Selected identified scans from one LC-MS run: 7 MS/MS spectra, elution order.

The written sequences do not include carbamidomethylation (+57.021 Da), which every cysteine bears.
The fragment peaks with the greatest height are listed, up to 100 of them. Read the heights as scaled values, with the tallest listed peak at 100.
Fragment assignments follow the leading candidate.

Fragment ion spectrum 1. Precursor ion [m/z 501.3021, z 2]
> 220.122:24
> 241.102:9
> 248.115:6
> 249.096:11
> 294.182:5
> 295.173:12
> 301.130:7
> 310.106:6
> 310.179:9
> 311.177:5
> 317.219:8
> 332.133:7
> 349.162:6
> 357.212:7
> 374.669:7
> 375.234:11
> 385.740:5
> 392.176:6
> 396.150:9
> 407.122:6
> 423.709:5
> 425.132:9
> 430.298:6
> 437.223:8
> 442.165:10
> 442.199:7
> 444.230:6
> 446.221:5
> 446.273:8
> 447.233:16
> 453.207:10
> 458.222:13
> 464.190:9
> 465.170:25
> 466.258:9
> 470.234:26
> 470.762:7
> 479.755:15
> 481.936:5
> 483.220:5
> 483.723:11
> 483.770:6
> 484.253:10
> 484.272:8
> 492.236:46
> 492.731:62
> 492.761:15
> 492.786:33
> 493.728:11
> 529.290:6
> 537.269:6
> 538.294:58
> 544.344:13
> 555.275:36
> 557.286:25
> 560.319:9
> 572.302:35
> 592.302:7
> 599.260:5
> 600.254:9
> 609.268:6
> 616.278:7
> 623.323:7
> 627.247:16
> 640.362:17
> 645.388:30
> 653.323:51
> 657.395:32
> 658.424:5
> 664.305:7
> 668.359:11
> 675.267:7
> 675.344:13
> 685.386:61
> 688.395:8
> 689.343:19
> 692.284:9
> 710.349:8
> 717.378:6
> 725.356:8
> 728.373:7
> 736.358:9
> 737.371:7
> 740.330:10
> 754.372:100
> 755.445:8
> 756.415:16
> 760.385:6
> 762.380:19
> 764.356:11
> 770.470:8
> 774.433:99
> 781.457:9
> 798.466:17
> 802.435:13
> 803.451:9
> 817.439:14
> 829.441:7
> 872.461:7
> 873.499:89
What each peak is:
317.219: y3
430.298: y4
544.344: y5
645.388: y6
774.433: y7
873.499: y8
357.212: b3
572.302: b5
685.386: b6
798.466: b7
756.415: y7-H2O
555.275: b5-NH3
668.359: b6-NH3
657.395: a6
770.470: a7
492.786: precursor-NH3(2+)
458.222: int(ETNI)
What it could be: {"KVETNIIGK": "probable, 90%"}
Modifications: none
Mass error: -2.0 ppm
Intensity explained: 32%
Neutral mass: 1000.590 Da

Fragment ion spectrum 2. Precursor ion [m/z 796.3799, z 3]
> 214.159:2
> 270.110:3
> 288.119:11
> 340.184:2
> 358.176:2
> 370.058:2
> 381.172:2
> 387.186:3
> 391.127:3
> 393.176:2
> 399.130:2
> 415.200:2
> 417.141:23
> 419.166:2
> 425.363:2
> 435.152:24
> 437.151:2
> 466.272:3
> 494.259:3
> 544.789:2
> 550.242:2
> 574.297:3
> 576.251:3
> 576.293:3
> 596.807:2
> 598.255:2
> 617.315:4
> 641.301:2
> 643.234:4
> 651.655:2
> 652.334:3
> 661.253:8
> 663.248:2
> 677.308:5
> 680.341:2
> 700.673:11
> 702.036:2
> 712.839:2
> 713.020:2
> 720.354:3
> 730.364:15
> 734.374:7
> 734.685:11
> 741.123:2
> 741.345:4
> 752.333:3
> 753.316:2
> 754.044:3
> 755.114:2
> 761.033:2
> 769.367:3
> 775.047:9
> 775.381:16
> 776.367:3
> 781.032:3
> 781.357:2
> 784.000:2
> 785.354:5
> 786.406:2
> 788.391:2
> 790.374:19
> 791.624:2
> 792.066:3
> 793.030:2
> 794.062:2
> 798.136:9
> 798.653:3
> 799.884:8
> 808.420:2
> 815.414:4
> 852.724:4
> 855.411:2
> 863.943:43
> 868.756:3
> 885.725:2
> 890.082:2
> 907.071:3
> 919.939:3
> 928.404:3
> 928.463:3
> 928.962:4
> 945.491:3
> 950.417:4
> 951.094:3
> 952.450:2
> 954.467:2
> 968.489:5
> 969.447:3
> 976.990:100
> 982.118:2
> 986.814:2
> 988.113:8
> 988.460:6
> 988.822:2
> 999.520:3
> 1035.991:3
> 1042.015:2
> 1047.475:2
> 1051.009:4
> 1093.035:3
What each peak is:
786.406: y6
999.520: y8
617.315: y10(2+)
730.364: y12(2+)
815.414: y14(2+)
863.943: y15(2+)
928.463: y16(2+)
976.990: y17(2+)
700.673: y18(3+)
288.119: b3
435.152: b4
661.253: b6
928.404: b9
919.939: y16-NH3(2+)
270.110: b3-H2O
417.141: b4-H2O
643.234: b6-H2O
775.047: precursor-CH4SO(3+)
790.374: precursor-H2O(3+)
340.184: int(LPE)
381.172: int(PEPG)
494.259: int(PEPGL)
775.381: precursor-CH4SO(3+) isotope
928.962: y16(2+) isotope
What it could be: {"GETM[Oxidation]PEPGLPESFNVLM[Oxidation]HELK": "probable, 90%"}
Modifications: oxidation on M4 and oxidation on M17
Mass error: -0.3 ppm
Intensity explained: 57%
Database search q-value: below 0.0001
Neutral mass: 2386.118 Da

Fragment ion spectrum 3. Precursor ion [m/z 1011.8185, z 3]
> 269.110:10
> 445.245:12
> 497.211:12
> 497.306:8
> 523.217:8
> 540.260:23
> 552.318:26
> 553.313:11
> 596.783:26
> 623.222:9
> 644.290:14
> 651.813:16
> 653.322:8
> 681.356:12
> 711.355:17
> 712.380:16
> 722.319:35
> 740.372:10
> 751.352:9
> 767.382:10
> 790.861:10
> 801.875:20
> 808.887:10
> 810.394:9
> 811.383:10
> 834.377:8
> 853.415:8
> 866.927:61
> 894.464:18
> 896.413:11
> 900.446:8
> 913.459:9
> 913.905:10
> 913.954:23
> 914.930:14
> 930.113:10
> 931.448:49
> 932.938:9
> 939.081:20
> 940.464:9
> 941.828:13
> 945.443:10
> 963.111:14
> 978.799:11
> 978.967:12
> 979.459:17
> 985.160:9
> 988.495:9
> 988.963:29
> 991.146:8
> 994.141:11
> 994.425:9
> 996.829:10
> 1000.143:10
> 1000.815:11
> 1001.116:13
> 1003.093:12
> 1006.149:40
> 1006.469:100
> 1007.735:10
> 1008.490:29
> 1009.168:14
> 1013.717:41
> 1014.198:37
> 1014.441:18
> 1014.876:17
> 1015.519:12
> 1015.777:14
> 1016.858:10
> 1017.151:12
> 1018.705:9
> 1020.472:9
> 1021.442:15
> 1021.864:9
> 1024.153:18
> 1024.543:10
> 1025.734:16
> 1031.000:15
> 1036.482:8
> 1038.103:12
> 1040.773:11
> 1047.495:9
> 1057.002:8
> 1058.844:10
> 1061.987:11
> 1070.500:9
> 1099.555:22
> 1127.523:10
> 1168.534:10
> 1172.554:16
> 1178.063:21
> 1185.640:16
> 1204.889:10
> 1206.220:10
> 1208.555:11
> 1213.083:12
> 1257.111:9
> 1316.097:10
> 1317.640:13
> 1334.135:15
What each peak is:
552.318: y4
681.356: y5
894.464: y7
1172.554: y9
913.459: y15(2+)
1099.555: y18(2+)
978.799: y25(3+)
1208.555: b11
653.322: b12(2+)
810.394: b15(2+)
866.927: b16(2+)
931.448: b17(2+)
988.963: b18(2+)
1070.500: b19(2+)
1127.523: b20(2+)
801.875: b15-NH3(2+)
1061.987: b19-NH3(2+)
1168.534: b21-NH3(2+)
1006.149: precursor-NH3(3+)
445.245: int(FPIS)
What it could be: {"VTSSM[Oxidation]AENPKFPISNLEDYNVETYLR": "probable, 90%"}
Modifications: oxidation on M5
Mass error: -3.3 ppm
Intensity explained: 25%
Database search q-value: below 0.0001
Neutral mass: 3032.434 Da

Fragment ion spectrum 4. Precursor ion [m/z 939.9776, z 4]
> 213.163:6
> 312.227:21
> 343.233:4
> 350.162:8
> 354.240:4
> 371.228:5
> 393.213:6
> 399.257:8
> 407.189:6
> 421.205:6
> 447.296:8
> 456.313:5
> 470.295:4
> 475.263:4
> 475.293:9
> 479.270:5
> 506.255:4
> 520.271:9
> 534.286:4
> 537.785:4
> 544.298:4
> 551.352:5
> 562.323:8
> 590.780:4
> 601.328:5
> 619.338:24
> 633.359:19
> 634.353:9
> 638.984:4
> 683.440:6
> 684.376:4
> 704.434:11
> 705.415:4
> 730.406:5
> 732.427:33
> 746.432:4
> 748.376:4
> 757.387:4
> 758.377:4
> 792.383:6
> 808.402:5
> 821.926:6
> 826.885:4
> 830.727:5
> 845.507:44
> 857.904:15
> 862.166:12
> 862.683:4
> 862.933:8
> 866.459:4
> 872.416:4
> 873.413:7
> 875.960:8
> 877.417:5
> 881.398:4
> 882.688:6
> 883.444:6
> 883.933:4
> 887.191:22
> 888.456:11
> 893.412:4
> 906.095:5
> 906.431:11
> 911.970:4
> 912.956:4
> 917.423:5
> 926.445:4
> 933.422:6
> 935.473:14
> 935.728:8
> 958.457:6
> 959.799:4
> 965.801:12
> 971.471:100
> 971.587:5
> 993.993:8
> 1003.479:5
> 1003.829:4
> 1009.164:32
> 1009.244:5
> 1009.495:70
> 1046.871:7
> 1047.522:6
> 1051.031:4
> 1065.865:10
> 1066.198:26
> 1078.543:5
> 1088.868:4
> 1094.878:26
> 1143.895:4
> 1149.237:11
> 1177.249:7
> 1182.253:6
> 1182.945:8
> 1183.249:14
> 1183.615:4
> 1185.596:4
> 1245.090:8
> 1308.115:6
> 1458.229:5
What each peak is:
866.459: y8
537.785: y10(2+)
792.383: y15(2+)
857.904: y16(2+)
638.984: y18(3+)
1078.543: y21(2+)
748.376: y22(3+)
1308.115: y25(2+)
872.416: y25(3+)
906.095: y26(3+)
971.471: y28(3+)
1009.164: y29(3+)
1046.871: y30(3+)
1065.865: y31(3+)
1094.878: y32(3+)
1149.237: y33(3+)
1182.253: y34(3+)
213.163: b2
312.227: b3
475.293: b4
562.323: b5
619.338: b6
732.427: b7
845.507: b8
601.328: b6-H2O
447.296: a4
704.434: a7
935.473: precursor-H2O(4+)
935.728: precursor-NH3(4+)
371.228: int(SGIL)
407.189: int(VYSG)
421.205: int(YSGI)
906.431: y26(3+) isotope
1009.495: y29(3+) isotope
1066.198: y31(3+) isotope
What it could be: {"IVVYSGILPVTQDESGLATVMGHEVSHALANHGAQR": "probable, 90%"}
Modifications: none
Mass error: -6.4 ppm
Intensity explained: 59%
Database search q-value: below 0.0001
Neutral mass: 3755.881 Da

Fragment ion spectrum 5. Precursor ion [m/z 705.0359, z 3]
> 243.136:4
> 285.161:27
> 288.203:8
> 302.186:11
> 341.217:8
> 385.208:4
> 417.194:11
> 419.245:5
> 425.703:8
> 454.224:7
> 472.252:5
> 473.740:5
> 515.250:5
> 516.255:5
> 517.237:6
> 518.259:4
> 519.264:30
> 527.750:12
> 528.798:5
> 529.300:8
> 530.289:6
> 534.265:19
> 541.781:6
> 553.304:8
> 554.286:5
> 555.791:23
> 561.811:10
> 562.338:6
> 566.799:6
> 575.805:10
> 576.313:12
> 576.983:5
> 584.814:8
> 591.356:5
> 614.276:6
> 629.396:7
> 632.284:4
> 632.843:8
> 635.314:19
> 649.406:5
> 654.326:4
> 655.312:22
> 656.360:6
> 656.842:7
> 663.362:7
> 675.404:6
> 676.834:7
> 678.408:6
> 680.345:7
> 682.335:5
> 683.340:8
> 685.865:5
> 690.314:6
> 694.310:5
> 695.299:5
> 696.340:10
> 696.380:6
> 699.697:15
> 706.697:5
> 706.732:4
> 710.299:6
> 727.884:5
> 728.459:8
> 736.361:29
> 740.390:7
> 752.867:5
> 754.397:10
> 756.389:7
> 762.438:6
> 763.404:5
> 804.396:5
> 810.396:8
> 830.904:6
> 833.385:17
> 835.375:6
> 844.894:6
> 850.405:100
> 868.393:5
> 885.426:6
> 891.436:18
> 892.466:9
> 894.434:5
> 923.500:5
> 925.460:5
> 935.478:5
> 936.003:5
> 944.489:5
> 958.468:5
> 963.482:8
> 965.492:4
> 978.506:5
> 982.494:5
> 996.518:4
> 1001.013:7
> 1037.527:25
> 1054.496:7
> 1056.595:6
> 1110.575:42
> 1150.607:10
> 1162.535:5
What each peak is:
419.245: y3
534.265: y4
635.314: y5
736.361: y6
850.405: y7
425.703: y7(2+)
963.482: y8
341.217: b3
591.356: b5
1037.527: b9
519.264: b9(2+)
1150.607: b10
575.805: b10(2+)
516.255: y4-H2O
517.237: y4-NH3
833.385: y7-NH3
417.194: y7-NH3(2+)
473.740: y8-NH3(2+)
752.867: y13-H2O(2+)
891.436: b8-NH3
566.799: b10-H2O(2+)
What it could be: {"INLLHSTEELLNTTDLMR": "confident, 99%"}
Modifications: none
Mass error: -1.2 ppm
Intensity explained: 37%
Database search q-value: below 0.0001
Neutral mass: 2112.086 Da

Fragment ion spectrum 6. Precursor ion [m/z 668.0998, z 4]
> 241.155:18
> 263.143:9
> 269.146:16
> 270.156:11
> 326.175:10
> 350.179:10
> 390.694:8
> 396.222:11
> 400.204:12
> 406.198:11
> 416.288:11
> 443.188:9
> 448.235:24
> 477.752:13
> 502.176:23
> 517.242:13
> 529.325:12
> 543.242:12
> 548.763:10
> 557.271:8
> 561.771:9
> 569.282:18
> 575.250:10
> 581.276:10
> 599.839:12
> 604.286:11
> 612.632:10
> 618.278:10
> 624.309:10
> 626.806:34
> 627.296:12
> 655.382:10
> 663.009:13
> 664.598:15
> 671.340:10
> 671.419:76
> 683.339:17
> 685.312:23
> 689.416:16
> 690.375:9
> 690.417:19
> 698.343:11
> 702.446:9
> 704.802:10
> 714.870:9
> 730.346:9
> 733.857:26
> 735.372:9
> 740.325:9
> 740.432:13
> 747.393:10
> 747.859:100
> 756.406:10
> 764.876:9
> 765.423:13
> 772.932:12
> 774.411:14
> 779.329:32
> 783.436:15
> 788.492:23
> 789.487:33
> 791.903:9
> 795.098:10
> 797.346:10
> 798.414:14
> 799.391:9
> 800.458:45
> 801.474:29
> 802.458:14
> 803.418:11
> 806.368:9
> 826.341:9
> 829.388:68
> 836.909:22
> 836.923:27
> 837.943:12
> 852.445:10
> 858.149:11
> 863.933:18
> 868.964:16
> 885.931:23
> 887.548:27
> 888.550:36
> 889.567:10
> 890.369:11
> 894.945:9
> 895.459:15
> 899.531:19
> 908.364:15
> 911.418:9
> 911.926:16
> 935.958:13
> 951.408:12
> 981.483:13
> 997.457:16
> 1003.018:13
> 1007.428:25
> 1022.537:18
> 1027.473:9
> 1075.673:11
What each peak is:
671.419: y6
800.458: y7
899.531: y8
1022.537: b9
569.282: b10(2+)
626.806: b11(2+)
683.339: b12(2+)
747.859: b13(2+)
829.388: b14(2+)
885.931: b15(2+)
783.436: y7-NH3
618.278: b11-NH3(2+)
406.198: int(IEY)
What it could be: {"KSTNHQNLVDDIEYLVENGIIVR": "probable, 90%"}
Modifications: none
Mass error: -4.5 ppm
Intensity explained: 28%
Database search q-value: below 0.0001
Neutral mass: 2668.370 Da
Looks chimeric with: LAGDAQELESVVVTTALGVK, charge 3, m/z 667.37; its peaks: y4 416.288, b7 685.312, y7 689.416, y9 887.548

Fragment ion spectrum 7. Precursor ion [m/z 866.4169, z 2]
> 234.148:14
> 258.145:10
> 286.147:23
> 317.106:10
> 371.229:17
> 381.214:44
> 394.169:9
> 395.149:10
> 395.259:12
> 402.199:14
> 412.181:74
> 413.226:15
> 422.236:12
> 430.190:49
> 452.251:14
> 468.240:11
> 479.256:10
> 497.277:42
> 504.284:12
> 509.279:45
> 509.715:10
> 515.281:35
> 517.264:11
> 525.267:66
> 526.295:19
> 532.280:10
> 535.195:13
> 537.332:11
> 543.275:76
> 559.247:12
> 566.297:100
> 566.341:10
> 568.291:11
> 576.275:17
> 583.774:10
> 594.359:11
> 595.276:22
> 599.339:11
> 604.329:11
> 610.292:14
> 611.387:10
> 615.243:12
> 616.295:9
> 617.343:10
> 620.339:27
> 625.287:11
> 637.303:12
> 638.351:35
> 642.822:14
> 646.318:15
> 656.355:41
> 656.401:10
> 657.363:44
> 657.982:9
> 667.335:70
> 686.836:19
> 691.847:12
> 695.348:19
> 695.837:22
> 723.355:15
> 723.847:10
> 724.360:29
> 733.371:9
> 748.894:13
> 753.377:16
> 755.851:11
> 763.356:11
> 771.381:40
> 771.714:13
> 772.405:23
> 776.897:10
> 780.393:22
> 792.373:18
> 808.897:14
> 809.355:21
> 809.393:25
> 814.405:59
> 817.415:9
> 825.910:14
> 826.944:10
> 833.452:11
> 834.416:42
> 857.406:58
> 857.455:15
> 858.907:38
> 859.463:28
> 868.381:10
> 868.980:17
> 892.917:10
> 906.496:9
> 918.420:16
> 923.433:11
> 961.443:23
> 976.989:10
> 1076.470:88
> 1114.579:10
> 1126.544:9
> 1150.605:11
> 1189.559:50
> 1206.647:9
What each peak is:
234.148: y2
381.214: y3
452.251: y4
509.279: y5
566.297: y6
667.335: y7
814.405: y8
961.443: y9
1076.470: y10
1189.559: y11
595.276: y11(2+)
695.348: y13(2+)
723.847: y14(2+)
780.393: y15(2+)
808.897: y16(2+)
642.822: y12-H2O(2+)
686.836: y13-NH3(2+)
691.847: y14-CH4SO(2+)
771.381: y15-H2O(2+)
412.181: b5-NH3
525.267: b6-NH3
638.351: b7-NH3
753.377: b8-NH3
857.406: precursor-NH3(2+)
258.145: int(LGS)
371.229: int(LGSI)
809.393: y16(2+) isotope
What it could be: {"NGLGSILDM[Oxidation]FTGGAFSK as its M+1 isotope": "probable, 90%"}
Modifications: oxidation on M9
Intensity explained: 45%
Neutral mass: 1730.819 Da (M+1 peak)

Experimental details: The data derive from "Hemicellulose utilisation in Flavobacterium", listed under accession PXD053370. The sample was taken from Flavobacterium sp. F52. The sample: strain: DSM2064 (UW101); material: whole cells; medium: minimal A medium with glucose. Proteolysis: trypsin. Run on Orbitrap Fusion.